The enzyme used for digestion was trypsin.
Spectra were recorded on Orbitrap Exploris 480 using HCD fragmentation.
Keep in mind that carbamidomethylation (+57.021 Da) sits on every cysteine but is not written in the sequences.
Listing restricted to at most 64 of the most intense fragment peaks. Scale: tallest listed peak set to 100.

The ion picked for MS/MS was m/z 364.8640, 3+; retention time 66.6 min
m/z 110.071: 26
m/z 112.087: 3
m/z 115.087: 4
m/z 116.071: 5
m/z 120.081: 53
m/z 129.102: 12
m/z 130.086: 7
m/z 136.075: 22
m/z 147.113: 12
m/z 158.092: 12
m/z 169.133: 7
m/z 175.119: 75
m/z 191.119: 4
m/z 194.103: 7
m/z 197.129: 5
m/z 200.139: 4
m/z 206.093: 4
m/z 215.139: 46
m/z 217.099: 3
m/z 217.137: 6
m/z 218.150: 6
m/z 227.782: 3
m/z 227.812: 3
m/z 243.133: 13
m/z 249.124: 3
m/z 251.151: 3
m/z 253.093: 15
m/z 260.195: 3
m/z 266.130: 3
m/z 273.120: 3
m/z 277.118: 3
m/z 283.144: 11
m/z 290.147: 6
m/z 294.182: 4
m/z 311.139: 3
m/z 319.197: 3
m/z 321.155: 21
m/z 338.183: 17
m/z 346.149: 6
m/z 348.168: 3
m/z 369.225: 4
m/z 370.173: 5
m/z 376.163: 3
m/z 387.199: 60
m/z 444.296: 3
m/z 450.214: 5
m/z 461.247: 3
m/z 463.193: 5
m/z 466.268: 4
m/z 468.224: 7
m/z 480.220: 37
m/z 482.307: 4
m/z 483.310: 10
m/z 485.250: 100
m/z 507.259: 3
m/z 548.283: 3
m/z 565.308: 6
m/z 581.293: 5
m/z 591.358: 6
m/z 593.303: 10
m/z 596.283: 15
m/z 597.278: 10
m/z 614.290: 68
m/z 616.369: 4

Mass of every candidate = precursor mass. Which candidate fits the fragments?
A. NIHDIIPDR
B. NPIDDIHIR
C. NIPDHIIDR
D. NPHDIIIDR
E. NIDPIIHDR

Selected: A, NIHDIIPDR. b and y ions matched in the spectrum: 6 for A, 1 for B, 2 for C, 2 for D and 2 for E.

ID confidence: confident
Interpreted peaks: 110.071 imm. H, 112.087 imm. R-NH3, 158.092 y1-NH3, 175.119 y1, 194.103 y3^2+, 200.139 a2, 273.120 y2-NH3, 290.147 y2, 348.168 b3-NH3, 370.173 y3-NH3, 387.199 y3, 463.193 b4-NH3, 480.220 b4, 565.308 a5, 593.303 b5